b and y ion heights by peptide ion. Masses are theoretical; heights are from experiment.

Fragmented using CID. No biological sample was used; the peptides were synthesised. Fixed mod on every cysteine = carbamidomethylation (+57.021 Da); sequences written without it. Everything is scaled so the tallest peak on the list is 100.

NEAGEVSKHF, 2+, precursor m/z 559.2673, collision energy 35
```text
#1 166.086 5 y1
#2 244.093 34 b2
#3 303.145 22 y2
#4 309.174 2 y5^2+
#5 315.130 23 b3
#6 372.151 2 b4
#7 408.198 2 b8^2+
#8 431.240 6 y3
#9 437.725 42 y8^2+
#10 476.728 100 b9^2+
#11 501.194 22 b5
#12 502.246 23 y9^2+
#13 518.272 35 y4
#14 600.262 7 b6
#15 617.341 20 y5
#16 687.294 4 b7
#17 746.383 8 y6
#18 803.405 53 y7
#19 815.389 5 b8
#20 874.442 55 y8
#21 952.448 5 b9
#22 1003.484 1 y9
```

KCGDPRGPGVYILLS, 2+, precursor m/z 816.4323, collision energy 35
```text
#1 289.133 1 b2
#2 332.218 1 y3
#3 346.154 1 b3
#4 386.182 1 b7^2+
#5 434.708 1 b8^2+
#6 445.302 1 y4
#7 461.181 54 b4
#8 463.219 3 b9^2+
#9 512.753 1 b10^2+
#10 558.234 1 b5
#11 586.345 3 y11^2+
#12 594.285 7 b11^2+
#13 608.365 1 y5
#14 643.859 7 y12^2+
#15 650.827 26 b12^2+
#16 672.370 2 y13^2+
#17 707.369 62 b13^2+
#18 707.434 62 y6
#19 714.335 2 b6
#20 752.385 2 y14^2+
#21 763.911 100 b14^2+
#22 764.455 100 y7
#23 771.357 2 b7
#24 861.508 1 y8
#25 868.409 1 b8
#26 918.529 1 y9
#27 925.431 1 b9
#28 1024.499 4 b10
#29 1074.631 1 y10
#30 1171.683 85 y11
#31 1187.563 2 b11
#32 1286.710 1 y12
#33 1300.647 2 b12
#34 1343.732 1 y13
#35 1413.731 1 b13
#36 1503.762 2 y14
#37 1526.815 1 b14
```

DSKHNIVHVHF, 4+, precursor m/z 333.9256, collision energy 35
```text
#1 166.084 57 b3^2+
#2 166.086 57 y1
#3 180.429 1 y4^3+
#4 194.759 2 b5^3+
#5 201.610 10 y3^2+
#6 203.066 10 b2
#7 213.452 65 y5^3+
#8 232.454 2 b6^3+
#9 234.614 19 b4^2+
#10 251.147 4 y6^3+
#11 265.477 4 b7^3+
#12 270.140 7 y4^2+
#13 289.161 5 y7^3+
#14 291.635 16 b5^2+
#15 303.145 16 y2
#16 319.674 14 y5^2+
#17 331.161 1 b3
#18 334.847 4 y8^3+
#19 344.186 1 b9^3+
#20 348.177 7 b6^2+
#21 376.216 10 y6^2+
#22 389.872 67 b10^3+
#23 397.711 4 b7^2+
#24 402.214 20 y3
#25 406.556 100 y10^3+
#26 466.241 10 b8^2+
#27 468.220 3 b4
#28 501.767 41 y8^2+
#29 539.273 14 y4
#30 565.815 4 y9^2+
#31 582.263 5 b5
#32 584.305 1 b10^2+
#33 609.331 1 y10^2+
#34 638.341 10 y5
#35 695.347 1 b6
#36 751.425 1 y6
#37 794.416 1 b7
#38 865.468 1 y7
#39 931.474 1 b8
```

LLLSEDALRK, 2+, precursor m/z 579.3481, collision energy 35
```text
#1 227.175 25 b2
#2 301.685 1 y5^2+
#3 303.214 4 y2
#4 340.259 5 b3
#5 366.206 2 y6^2+
#6 409.722 13 y7^2+
#7 416.298 5 y3
#8 427.292 3 b4
#9 466.264 100 y8^2+
#10 487.335 23 y4
#11 506.295 3 b9^2+
#12 522.806 31 y9^2+
#13 556.334 3 b5
#14 602.362 20 y5
#15 671.361 7 b6
#16 731.405 21 y6
#17 742.398 2 b7
#18 818.437 71 y7
#19 855.482 1 b8
#20 931.521 60 y8
#21 1011.583 11 b9
#22 1044.605 2 y9
```

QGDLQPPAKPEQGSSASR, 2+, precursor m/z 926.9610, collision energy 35
```text
#1 262.151 1 y2
#2 301.114 1 b3
#3 333.188 1 y3
#4 414.198 1 b4
#5 420.220 1 y4
#6 468.251 1 b9^2+
#7 507.252 1 y5
#8 523.765 1 y10^2+
#9 542.257 2 b5
#10 559.283 1 y11^2+
#11 564.274 1 y6
#12 581.299 1 b11^2+
#13 607.810 1 y12^2+
#14 639.310 1 b6
#15 645.328 1 b12^2+
#16 656.336 23 y13^2+
#17 692.332 2 y7
#18 717.355 1 b14^2+
#19 720.365 1 y14^2+
#20 736.362 1 b7
#21 760.871 1 b15^2+
#22 776.908 10 y15^2+
#23 796.389 1 b16^2+
#24 807.400 1 b8
#25 821.375 1 y8
#26 834.421 2 y16^2+
#27 862.932 1 y17^2+
#28 918.428 100 y9
#29 935.495 1 b9
#30 1032.547 1 b10
#31 1046.522 2 y10
#32 1117.560 1 y11
#33 1161.590 1 b11
#34 1214.612 2 y12
#35 1289.648 1 b12
#36 1311.665 21 y13
#37 1346.670 1 b13
#38 1433.702 1 b14
#39 1439.724 1 y14
#40 1520.734 1 b15
#41 1552.808 1 y15
#42 1591.771 1 b16
#43 1678.803 1 b17
```

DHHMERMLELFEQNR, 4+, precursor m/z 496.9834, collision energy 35
```text
#1 145.085 1 y2^2+
#2 174.402 1 b4^3+
#3 175.119 3 y1
#4 209.114 1 y3^2+
#5 217.417 2 b5^3+
#6 253.093 3 b2
#7 261.100 1 b4^2+
#8 269.450 1 b6^3+
#9 273.635 3 y4^2+
#10 289.162 5 y2
#11 313.130 1 b7^3+
#12 325.621 1 b5^2+
#13 347.169 10 y5^2+
#14 390.152 2 b3
#15 393.839 4 b9^3+
#16 403.672 5 b6^2+
#17 403.711 5 y6^2+
#18 417.220 27 y3
#19 431.534 13 b10^3+
#20 445.899 1 y10^3+
#21 468.233 10 y7^2+
#22 469.192 15 b7^2+
#23 480.557 16 b11^3+
#24 488.914 29 y11^3+
#25 521.193 2 b4
#26 524.775 2 y8^2+
#27 525.734 3 b8^2+
#28 532.594 3 y12^3+
#29 546.263 32 y4
#30 566.257 7 b13^3+
#31 578.280 12 y13^3+
#32 590.255 33 b9^2+
#33 590.295 33 y9^2+
#34 604.271 4 b14^3+
#35 623.966 8 y14^3+
#36 646.797 100 b10^2+
#37 650.235 3 b5
#38 668.346 1 y10^2+
#39 693.331 8 y5
#40 720.332 20 b11^2+
#41 784.853 5 b12^2+
#42 798.387 1 y12^2+
#43 806.336 1 b6
#44 806.416 1 y6
#45 935.446 1 y14^2+
#46 935.458 1 y7
#47 937.377 1 b7
#48 1048.542 1 y8
#49 1050.461 1 b8
#50 1179.503 1 b9
#51 1179.583 1 y9
#52 1292.587 1 b10
```

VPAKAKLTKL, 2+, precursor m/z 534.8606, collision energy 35
```text
#1 197.128 6 b2
#2 260.197 3 y2
#3 268.166 2 b3
#4 298.200 1 b6^2+
#5 361.245 4 y3
#6 396.261 5 b4
#7 401.281 2 y7^2+
#8 436.800 8 y8^2+
#9 467.298 4 b5
#10 469.313 99 b9^2+
#11 474.329 3 y4
#12 485.326 100 y9^2+
#13 595.393 4 b6
#14 602.424 3 y5
#15 673.461 11 y6
#16 708.477 5 b7
#17 801.556 7 y7
#18 809.524 7 b8
#19 872.593 11 y8
#20 969.646 2 y9
```

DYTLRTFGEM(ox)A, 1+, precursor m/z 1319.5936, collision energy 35
```text
#1 380.145 1 b3
#2 423.154 1 y4
#3 493.229 1 b4
#4 570.223 1 y5
#5 649.330 6 b5
#6 671.271 2 y6
#7 750.378 2 b6
#8 827.372 1 y7
#9 897.446 2 b7
#10 940.456 2 y8
#11 954.468 3 b8
#12 1041.503 2 y9
#13 1083.510 56 b9
#14 1204.567 100 y10
#15 1230.546 15 b10
```

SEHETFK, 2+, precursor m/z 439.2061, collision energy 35
```text
#1 147.113 4 y1
#2 217.082 10 b2
#3 242.095 1 b4^2+
#4 292.619 1 b5^2+
#5 294.181 4 y2
#6 331.169 100 y5^2+
#7 354.141 6 b3
#8 366.153 1 b6^2+
#9 395.229 14 y3
#10 395.690 14 y6^2+
#11 483.183 6 b4
#12 524.271 17 y4
#13 584.231 4 b5
#14 661.330 51 y5
#15 731.299 9 b6
#16 790.373 1 y6
```

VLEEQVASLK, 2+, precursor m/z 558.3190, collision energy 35
```text
#1 213.160 21 b2
#2 259.171 1 y5^2+
#3 260.197 8 y2
#4 323.200 1 y6^2+
#5 342.202 6 b3
#6 347.229 37 y3
#7 418.266 19 y4
#8 452.243 7 y8^2+
#9 471.245 6 b4
#10 508.785 10 y9^2+
#11 517.334 11 y5
#12 599.304 5 b5
#13 645.393 11 y6
#14 698.372 11 b6
#15 769.409 25 b7
#16 774.436 26 y7
#17 856.441 7 b8
#18 903.478 100 y8
#19 969.525 5 b9
#20 1016.562 5 y9
```

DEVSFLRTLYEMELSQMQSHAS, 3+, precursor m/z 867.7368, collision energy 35
```text
#1 245.077 1 b2
#2 265.122 1 y5^2+
#3 314.146 7 y3
#4 344.145 3 b3
#5 401.178 26 y4
#6 424.219 4 b7^2+
#7 431.177 2 b4
#8 438.187 3 y8^2+
#9 494.729 8 y9^2+
#10 529.237 19 y5
#11 531.285 4 b9^2+
#12 559.251 2 y10^2+
#13 578.246 2 b5
#14 660.277 47 y6
#15 677.338 16 b11^2+
#16 691.330 4 b6
#17 742.858 16 b12^2+
#18 788.336 33 y7
#19 807.379 99 b13^2+
#20 827.366 17 y14^2+
#21 847.431 16 b7
#22 875.368 22 y8
#23 907.438 47 b15^2+
#24 948.479 7 b8
#25 955.940 4 y16^2+
#26 971.467 64 b16^2+
#27 988.452 21 y9
#28 1012.482 5 y17^2+
#29 1036.987 100 b17^2+
#30 1061.563 24 b9
#31 1117.494 8 y10
#32 1129.533 7 y19^2+
#33 1179.067 2 y20^2+
#34 1224.626 14 b10
#35 1243.588 1 y21^2+
#36 1248.535 11 y11
#37 1248.580 11 b21^2+
#38 1353.668 13 b11
#39 1377.577 2 y12
#40 1484.709 5 b12
#41 1540.641 2 y13
#42 1613.752 5 b13
#43 1726.836 3 b14
#44 1813.868 1 b15
#45 1941.926 1 b16
```

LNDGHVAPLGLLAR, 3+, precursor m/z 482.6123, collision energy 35
```text
#1 175.119 4 y1
#2 180.124 1 y3^2+
#3 228.134 5 b2
#4 236.666 3 y4^2+
#5 246.156 16 y2
#6 265.176 4 y5^2+
#7 269.124 1 b5^2+
#8 318.659 4 b6^2+
#9 343.161 6 b3
#10 354.177 12 b7^2+
#11 359.240 44 y3
#12 370.245 86 y7^2+
#13 402.704 27 b8^2+
#14 405.763 16 y8^2+
#15 455.298 100 y9^2+
#16 459.246 78 b9^2+
#17 472.324 17 y4
#18 487.756 3 b10^2+
#19 523.827 2 y10^2+
#20 529.346 85 y5
#21 537.242 4 b5
#22 544.298 45 b11^2+
#23 552.338 6 y11^2+
#24 600.840 20 b12^2+
#25 609.851 36 y12^2+
#26 636.310 12 b6
#27 636.359 12 b13^2+
#28 642.430 10 y6
#29 666.873 24 y13^2+
#30 707.347 35 b7
#31 739.482 21 y7
#32 804.400 8 b8
#33 810.520 2 y8
#34 909.588 1 y9
#35 917.484 6 b9
#36 974.505 7 b10
#37 1087.589 2 b11
```

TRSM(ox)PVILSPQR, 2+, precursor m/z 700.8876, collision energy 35
```text
#1 258.156 48 b2
#2 303.178 44 y2
#3 345.188 15 b3
#4 357.219 19 y6^2+
#5 400.230 23 y3
#6 401.218 26 b7^2+
#7 455.279 27 y8^2+
#8 457.760 27 b8^2+
#9 487.262 69 y4
#10 492.223 34 b4
#11 501.276 30 b9^2+
#12 528.797 13 y9^2+
#13 572.313 80 y10^2+
#14 589.276 40 b5
#15 600.346 100 y5
#16 613.832 65 b11^2+
#17 650.364 30 y11^2+
#18 713.430 23 y6
#19 801.429 25 b7
#20 812.499 14 y7
#21 909.552 81 y8
#22 914.513 30 b8
#23 1001.545 41 b9
#24 1056.587 13 y9
#25 1098.598 51 b10
#26 1143.619 43 y10
#27 1226.656 38 b11
```